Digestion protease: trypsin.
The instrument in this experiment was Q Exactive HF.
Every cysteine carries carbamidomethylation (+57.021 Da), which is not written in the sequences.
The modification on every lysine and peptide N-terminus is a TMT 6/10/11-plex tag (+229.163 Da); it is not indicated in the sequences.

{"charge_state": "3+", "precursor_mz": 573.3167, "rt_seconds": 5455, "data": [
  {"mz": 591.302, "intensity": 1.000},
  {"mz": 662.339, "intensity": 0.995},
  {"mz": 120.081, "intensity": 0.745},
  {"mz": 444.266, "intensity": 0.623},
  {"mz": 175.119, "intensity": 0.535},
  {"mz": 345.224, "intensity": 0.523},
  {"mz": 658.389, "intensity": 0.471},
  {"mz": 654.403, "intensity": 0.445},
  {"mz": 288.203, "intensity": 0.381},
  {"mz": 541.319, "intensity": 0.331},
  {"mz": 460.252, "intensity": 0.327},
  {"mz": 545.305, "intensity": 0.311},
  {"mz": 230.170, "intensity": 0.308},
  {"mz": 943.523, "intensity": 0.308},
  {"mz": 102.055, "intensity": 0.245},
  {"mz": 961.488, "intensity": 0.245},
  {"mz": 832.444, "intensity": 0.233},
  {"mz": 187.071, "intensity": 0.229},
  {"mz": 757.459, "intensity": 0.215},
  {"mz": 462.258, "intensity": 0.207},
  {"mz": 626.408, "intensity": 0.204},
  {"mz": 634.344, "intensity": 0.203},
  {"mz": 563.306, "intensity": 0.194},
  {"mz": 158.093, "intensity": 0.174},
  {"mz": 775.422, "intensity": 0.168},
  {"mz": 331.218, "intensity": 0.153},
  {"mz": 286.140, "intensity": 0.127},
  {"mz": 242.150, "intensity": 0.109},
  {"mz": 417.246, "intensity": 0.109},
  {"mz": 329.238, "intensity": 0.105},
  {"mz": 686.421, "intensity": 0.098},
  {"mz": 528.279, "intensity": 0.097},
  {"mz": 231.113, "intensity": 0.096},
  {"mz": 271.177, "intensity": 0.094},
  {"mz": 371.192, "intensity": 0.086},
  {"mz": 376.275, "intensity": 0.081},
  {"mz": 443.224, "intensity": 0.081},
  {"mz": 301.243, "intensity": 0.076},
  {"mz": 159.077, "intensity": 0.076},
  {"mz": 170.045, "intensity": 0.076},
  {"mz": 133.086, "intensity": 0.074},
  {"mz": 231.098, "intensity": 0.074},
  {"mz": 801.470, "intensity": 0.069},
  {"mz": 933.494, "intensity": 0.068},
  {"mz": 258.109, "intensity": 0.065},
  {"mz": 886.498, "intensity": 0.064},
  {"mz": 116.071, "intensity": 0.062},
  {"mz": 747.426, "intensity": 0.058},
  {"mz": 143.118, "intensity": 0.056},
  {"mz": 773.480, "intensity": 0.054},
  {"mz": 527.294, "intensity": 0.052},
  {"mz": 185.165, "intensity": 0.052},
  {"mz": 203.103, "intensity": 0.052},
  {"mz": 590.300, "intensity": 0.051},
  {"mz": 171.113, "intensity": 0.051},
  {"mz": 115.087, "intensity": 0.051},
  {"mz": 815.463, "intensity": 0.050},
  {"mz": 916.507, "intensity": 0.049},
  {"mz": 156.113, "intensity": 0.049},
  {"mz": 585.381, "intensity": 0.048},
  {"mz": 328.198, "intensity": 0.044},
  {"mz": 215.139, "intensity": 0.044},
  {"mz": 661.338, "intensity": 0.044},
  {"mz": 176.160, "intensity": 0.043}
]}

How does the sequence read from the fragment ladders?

A precursor at m/z 573.3167 with charge 3+ means a neutral mass of 1716.928 Da.

y ions read from the C-terminal end; the starting point is water plus a proton (19.018):
y1 175.119: +156.101 = R
y2 288.203: +113.084 = L/I
y3 417.246: +129.043 = E
y4 545.305: +128.059 = Q
y5 658.389: +113.084 = L/I
y6 757.459: +99.070 = V
y7 886.498: +129.039 = E
y8 943.523: +57.025 = G
Intact peptide (MH+) less the final y ion: 774.41 = a gap, left open

b ions: N-terminus first, starting mass one proton (1.007):
b1 331.218: +330.211 = T with the terminal +229.16
b2 462.258: +131.040 = M
b3 591.302: +129.044 = E
b4 662.339: +71.037 = A
b5 775.422: +113.083 = L/I
b6 832.444: +57.022 = G
b7 961.488: +129.044 = E

The match is the peptide TMEAIGEVLQELR. Its calculated mass is 1716.928 Da. Caveat: nothing in these steps tells L from I.

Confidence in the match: 0.99
Labelled peaks: 175.119 y1 | 288.203 y2 | 417.246 y3 | 545.305 y4 | 658.389 y5 | 757.459 y6 | 886.498 y7 | 943.523 y8 | 331.218 b1 | 462.258 b2 | 591.302 b3 | 662.339 b4 | 775.422 b5 | 832.444 b6 | 961.488 b7 | 158.093 y1-NH3 | 271.177 y2-NH3 | 527.294 y4-H2O | 528.279 y4-NH3 | 563.306 a3 | 634.344 a4 | 747.426 a5 | 933.494 a7 | 143.118 int. IG-CO | 159.077 int. GE-CO | 171.113 int. IG | 187.071 int. GE | 242.150 int. LQ | 258.109 int. QE | 286.140 int. GEV | 371.192 int. LQE | 102.055 immonium E | 230.170 intact tag